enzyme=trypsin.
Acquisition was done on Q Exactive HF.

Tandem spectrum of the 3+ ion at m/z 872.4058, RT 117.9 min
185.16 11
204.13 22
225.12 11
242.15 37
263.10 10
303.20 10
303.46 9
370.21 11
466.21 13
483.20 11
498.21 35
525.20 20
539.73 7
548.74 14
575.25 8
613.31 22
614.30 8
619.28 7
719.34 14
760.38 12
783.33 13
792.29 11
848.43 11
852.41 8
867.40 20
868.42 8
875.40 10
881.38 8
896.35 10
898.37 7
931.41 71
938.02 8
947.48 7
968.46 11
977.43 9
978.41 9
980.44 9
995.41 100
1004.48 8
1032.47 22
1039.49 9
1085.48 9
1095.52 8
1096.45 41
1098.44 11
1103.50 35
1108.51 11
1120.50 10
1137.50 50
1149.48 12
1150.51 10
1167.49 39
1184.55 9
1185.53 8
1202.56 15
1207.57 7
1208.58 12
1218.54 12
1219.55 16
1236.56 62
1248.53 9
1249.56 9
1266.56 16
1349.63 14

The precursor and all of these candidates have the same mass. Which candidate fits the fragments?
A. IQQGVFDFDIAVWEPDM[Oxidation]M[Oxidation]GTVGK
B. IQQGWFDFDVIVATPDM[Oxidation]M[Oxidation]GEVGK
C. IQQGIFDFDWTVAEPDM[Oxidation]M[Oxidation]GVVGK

Answer: B
Matched fragment ions of the b and y series: 6 for A, 18 for B and 4 for C.

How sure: 90%
Annotation:
| m/z | ion |
|---|---|
| 204.13 | y2 |
| 225.12 | b2-NH3 |
| 242.15 | b2 |
| 263.10 | internal-FD |
| 303.20 | y3 |
| 370.21 | b3 |
| 466.21 | y9-CH4SO^2 |
| 498.21 | y9^2 |
| 525.20 | internal-FDFD |
| 539.73 | y10-H2O^2 |
| 548.74 | y10^2 |
| 575.25 | y11-H2O^2 |
| 613.31 | b5 |
| 619.28 | y6-NH3 |
| 719.34 | y7-CH4SO |
| 760.38 | b6 |
| 783.33 | y7 |
| 875.40 | b7 |
| 898.37 | y8 |
| 931.41 | y9-CH4SO |
| 995.41 | y9 |
| 1032.47 | y10-CH4SO |
| 1096.45 | y10 |
| 1103.50 | y11-CH4SO |
| 1137.50 | b9 |
| 1149.48 | y11-H2O |
| 1167.49 | y11 |
| 1208.58 | a10 |
| 1218.54 | b10-H2O |
| 1219.55 | b10-NH3 |
| 1236.56 | b10 |
| 1249.56 | y12-NH3 |
| 1266.56 | y12 |
| 1349.63 | b11 |